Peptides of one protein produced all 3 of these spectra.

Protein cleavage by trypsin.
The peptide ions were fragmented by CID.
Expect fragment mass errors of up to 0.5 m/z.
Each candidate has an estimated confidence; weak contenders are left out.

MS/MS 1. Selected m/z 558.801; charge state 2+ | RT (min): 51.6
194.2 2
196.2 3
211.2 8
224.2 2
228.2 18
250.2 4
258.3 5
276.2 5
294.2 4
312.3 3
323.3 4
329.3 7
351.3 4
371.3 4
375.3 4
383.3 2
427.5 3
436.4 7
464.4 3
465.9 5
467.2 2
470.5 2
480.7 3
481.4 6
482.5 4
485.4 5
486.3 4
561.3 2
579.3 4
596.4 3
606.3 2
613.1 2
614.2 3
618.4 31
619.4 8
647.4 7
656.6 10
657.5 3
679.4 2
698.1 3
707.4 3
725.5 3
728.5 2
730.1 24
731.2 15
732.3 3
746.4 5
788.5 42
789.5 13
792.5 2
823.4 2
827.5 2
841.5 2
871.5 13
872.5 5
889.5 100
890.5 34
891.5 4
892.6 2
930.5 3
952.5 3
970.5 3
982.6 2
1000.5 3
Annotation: 276.2 -> y2 | 375.3 -> y3 | 618.4 -> y5 | 788.5 -> y7 | 889.5 -> y8 | 228.2 -> b2 | 329.3 -> b3 | 841.5 -> b8 | 970.5 -> b9 | 258.3 -> y2-H2O | 485.4 -> y4-H2O | 871.5 -> y8-H2O | 1000.5 -> y9-NH3 | 211.2 -> b2-NH3 | 312.3 -> b3-NH3 | 481.4 -> b5-H2O | 596.4 -> b6-H2O | 952.5 -> b9-H2O | 619.4 -> y5+i | 789.5 -> y7+i | 890.5 -> y8+i
What it could be:
- VQTGIDQVEK - 99%

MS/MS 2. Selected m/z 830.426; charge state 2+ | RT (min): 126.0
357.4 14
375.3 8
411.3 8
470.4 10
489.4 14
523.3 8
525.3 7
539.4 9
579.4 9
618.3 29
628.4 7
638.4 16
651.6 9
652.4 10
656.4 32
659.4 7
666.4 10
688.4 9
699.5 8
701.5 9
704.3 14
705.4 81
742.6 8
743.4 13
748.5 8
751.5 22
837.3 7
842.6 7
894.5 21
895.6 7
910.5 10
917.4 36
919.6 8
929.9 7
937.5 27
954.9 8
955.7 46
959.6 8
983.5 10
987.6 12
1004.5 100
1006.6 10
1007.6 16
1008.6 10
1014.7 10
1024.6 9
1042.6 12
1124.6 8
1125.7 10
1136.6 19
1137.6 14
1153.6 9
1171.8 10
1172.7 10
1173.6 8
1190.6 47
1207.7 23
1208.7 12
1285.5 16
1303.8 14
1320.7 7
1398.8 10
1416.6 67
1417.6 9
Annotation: 375.3 -> y3 | 489.4 -> y4 | 618.3 -> y5 | 705.4 -> y6 | 917.4 -> y8 | 1004.5 -> y9 | 1190.6 -> y10 | 1303.8 -> y11 | 652.4 -> y11^2 | 470.4 -> b4 | 656.4 -> b5 | 743.4 -> b6 | 842.6 -> b7 | 955.7 -> b8 | 1042.6 -> b9 | 1171.8 -> b10 | 1416.6 -> b12 | 688.4 -> y6-NH3 | 987.6 -> y9-NH3 | 1172.7 -> y10-H2O | 638.4 -> b5-H2O | 937.5 -> b8-H2O | 1024.6 -> b9-H2O | 1153.6 -> b10-H2O | 1398.8 -> b12-H2O | 628.4 -> a5 | 357.4 -> b3 or y3-H2O | 1417.6 -> b12+i
What it could be:
- VEQLWSVLSENMPK - 99%

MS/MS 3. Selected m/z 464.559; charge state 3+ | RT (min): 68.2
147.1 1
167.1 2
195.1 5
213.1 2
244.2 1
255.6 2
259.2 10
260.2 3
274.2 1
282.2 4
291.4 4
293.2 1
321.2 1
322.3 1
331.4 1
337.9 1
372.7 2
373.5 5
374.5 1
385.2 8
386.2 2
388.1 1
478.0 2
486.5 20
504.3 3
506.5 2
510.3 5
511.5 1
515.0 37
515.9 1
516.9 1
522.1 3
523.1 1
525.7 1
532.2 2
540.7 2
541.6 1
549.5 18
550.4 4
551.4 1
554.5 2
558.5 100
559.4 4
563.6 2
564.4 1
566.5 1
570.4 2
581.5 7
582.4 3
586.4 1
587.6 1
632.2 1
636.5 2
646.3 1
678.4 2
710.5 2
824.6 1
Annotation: 373.5 -> y3 | 581.5 -> y5 | 291.4 -> y5^2 | 486.5 -> y8^2 | 515.0 -> y9^2 | 558.5 -> y10^2 | 549.5 -> y10-H2O^2 | 259.2 -> b2-H2O | 374.5 -> y3+i | 582.4 -> y5+i
What it could be:
- EM(+15.99)SGFNEAHLLK - 99%

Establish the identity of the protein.
Flagellar assembly protein FliH (B9G79_02460, A0A1Z3N4W5, Bdellovibrio bacteriovorus).

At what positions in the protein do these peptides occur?
VQTGIDQVEK (58-67), EMSGFNEAHLLK (133-144), VEQLWSVLSENMPK (241-254).

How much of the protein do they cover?
36 of 261 amino acid residues (14%).